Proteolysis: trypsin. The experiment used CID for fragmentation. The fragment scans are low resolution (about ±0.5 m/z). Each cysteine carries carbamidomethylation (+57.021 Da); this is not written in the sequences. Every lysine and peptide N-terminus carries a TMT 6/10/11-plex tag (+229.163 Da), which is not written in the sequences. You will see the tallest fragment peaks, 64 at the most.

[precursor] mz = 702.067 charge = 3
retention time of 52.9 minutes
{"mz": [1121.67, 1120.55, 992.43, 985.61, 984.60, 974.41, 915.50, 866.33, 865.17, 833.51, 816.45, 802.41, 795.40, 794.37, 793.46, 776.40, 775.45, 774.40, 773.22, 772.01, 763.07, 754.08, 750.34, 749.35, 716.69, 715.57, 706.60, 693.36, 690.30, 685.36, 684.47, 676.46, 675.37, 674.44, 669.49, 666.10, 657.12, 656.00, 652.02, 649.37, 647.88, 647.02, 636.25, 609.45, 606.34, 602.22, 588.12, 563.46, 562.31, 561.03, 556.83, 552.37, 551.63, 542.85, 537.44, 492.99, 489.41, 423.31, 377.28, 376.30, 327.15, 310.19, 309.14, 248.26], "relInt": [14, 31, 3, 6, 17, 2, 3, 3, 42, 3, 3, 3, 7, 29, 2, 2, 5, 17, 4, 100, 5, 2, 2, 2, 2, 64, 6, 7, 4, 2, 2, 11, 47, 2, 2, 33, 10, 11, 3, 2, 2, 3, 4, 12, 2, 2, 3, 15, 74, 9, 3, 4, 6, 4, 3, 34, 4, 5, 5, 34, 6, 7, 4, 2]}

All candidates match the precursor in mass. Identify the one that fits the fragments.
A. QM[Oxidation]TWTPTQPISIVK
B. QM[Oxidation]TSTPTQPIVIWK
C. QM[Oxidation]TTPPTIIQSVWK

The answer is B, QM[Oxidation]TSTPTQPIVIWK. How many b and y ions does each candidate match? 6 for A, 15 for B and 6 for C.

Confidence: 99%
What each peak is: [(772.01, "b12(2+)"), (562.31, "y2"), (715.57, "b11(2+)"), (675.37, "y3"), (865.17, "b13(2+)"), (376.30, "y1"), (492.99, "y6(2+)"), (666.10, "b10(2+)"), (1120.55, "b8"), (794.37, "b5"), (984.60, "y6"), (774.40, "y4"), (563.46, "y2 isotope"), (1121.67, "b8 isotope"), (609.45, "b9(2+)"), (676.46, "y3 isotope"), (656.00, "y9(2+)"), (561.03, "b8(2+)"), (795.40, "b5 isotope"), (693.36, "b4"), (985.61, "y6 isotope"), (775.45, "y4 isotope"), (377.28, "y1 isotope"), (992.43, "b7"), (556.83, "y7(2+)"), (606.34, "b3"), (974.41, "b7-H2O")]